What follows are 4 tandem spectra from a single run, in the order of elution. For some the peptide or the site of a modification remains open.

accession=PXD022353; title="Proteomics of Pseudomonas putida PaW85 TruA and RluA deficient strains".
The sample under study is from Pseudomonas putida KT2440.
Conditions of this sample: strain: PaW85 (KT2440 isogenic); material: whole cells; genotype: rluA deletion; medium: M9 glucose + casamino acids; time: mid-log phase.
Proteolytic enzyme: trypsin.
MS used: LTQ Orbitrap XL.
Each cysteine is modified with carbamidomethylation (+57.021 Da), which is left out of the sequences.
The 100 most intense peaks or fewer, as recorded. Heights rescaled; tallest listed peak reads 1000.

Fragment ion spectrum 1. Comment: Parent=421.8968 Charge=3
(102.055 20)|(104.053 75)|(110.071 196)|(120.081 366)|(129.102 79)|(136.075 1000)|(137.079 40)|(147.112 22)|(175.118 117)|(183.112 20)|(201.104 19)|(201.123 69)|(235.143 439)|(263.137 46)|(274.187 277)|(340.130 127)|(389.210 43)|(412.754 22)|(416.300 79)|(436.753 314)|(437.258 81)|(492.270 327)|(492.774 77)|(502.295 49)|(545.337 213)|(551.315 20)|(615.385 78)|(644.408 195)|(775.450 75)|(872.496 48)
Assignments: y1 +K = 147.112, y3 +LR = 416.300, y4 +E = 545.337, y5 +V = 644.408, y6 +M = 775.450, y7 +P = 872.496, y7²⁺ = 436.753, b2 +YV = 263.137, y1-H2O = 129.102, y8-H2O²⁺ = 492.270, a2 = 235.143, imm(E) = 102.055, imm(M) = 104.053, imm(Y) = 136.075, imm(Y) M+1 = 137.079, y7²⁺ M+1 = 437.258, y8-H2O²⁺ M+1 = 492.774
First choice: YVEPMVELRK
How sure: 99%
Calculated mass: 1262.6693 Da
Share of listed intensity explained: 69%
Cleavages seen: 7 of 9
Organism: Pseudomonas putida

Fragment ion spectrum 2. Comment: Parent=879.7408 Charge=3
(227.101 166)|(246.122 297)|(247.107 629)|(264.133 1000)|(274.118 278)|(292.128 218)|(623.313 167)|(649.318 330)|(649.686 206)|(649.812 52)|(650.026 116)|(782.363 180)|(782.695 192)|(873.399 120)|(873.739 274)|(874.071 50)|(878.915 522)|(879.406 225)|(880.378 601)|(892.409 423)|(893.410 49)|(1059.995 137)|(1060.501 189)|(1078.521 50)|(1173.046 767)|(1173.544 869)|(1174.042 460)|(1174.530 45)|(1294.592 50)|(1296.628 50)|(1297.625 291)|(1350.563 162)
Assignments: y5 = 623.313, y8 +GPD = 892.409, y10 +SV = 1078.521, y12 +TD = 1294.592, y22³⁺ = 782.695, b2 +QY = 292.128, b16²⁺ = 873.399, b2-H2O = 274.118, a2 = 264.133, prec-H2O³⁺ = 873.739, prec-H2O³⁺ M+1 = 874.071, y8 M+1 = 893.410
First choice: QYPQTTTTVEGHTDSVGPDAYNQK
How sure: 60%

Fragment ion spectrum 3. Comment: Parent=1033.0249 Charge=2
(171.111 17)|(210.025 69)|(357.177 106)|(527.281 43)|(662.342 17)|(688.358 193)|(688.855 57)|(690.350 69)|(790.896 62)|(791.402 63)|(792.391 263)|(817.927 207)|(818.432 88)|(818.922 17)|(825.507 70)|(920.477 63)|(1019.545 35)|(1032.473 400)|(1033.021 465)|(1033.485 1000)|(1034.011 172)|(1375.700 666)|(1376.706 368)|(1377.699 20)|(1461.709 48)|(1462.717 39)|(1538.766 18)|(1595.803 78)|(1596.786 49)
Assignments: y8 = 792.391, y9 +K = 920.477, y10 +V = 1019.545, y13 +PCV = 1375.700, y13²⁺ = 688.358, y14 +Y = 1538.766, y15 +G = 1595.803, b2 +AV = 171.111, b4 +AD = 357.177, b6 +LG = 527.281, b7 +Y = 690.350, prec²⁺ = 1033.021, y13²⁺ M+1 = 688.855, y13 M+1 = 1376.706, y13 M+2 = 1377.699
First choice: AVADLGYPCVVKPVMSSSGK
How sure: 90%
Calculated mass: 2064.0384 Da
Share of listed intensity explained: 52%
Cleavages seen: 8 of 19
Organism: Pseudomonas putida

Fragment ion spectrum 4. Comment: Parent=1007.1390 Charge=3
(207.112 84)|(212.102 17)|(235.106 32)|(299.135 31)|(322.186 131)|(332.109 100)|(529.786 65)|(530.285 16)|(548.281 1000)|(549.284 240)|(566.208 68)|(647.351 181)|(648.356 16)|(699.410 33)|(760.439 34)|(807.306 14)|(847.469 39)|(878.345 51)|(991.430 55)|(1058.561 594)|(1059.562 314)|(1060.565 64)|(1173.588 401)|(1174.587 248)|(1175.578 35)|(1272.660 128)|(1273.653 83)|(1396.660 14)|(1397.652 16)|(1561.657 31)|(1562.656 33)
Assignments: y2 +FR = 322.186, y4 +PE = 548.281, y5 +V = 647.351, y6 +L = 760.439, y7 +S = 847.469, y9 +PN = 1058.561, y9²⁺ = 529.786, y10 +D = 1173.588, y11 +V = 1272.660, b2 +SF = 235.106, b5 +SED = 566.208, b8 +PGS = 807.306, b9 +A = 878.345, b10 +L = 991.430, b16 = 1561.657, a2 = 207.112, int PN = 212.102, int PNS = 299.135, int SED = 332.109, y9²⁺ M+1 = 530.285, y4 M+1 = 549.284, y5 M+1 = 648.356, y9 M+1 = 1059.562, y9 M+2 = 1060.565, y10 M+1 = 1174.587, y11 M+1 = 1273.653, b16 M+1 = 1562.656
First choice: SFSEDPGSALNGGDLNWVDPNSLVPEFR
How sure: 99%
Calculated mass: 3018.3995 Da
Share of listed intensity explained: 98%
Cleavages seen: 14 of 27
Organism: Pseudomonas putida